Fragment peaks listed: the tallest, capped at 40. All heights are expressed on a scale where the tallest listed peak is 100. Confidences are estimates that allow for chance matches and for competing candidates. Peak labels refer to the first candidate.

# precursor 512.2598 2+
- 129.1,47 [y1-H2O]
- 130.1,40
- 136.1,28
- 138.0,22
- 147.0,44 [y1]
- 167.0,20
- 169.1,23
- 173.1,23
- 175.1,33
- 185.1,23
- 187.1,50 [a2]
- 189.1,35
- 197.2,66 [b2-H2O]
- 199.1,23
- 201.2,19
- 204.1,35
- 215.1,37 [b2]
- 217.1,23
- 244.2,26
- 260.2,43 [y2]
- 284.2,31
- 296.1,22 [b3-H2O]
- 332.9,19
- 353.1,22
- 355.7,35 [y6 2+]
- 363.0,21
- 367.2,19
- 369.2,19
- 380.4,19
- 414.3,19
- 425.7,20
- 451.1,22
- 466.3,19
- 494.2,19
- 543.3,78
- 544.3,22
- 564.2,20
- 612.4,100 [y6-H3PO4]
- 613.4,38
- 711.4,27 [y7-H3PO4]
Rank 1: LTVPS[Phospho]ADLK
Assignment confidence: 99%
Mass error: +0.1 ppm | Intensity explained: 38% | Cleavages seen: 4 of 8 | Stretches of unproven order: L1-T2, P4-D7

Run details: Species sampled: Mus musculus. For these measurements the instrument was Orbitrap Fusion Lumos. MS2 resolution: low (0.5 m/z tolerance).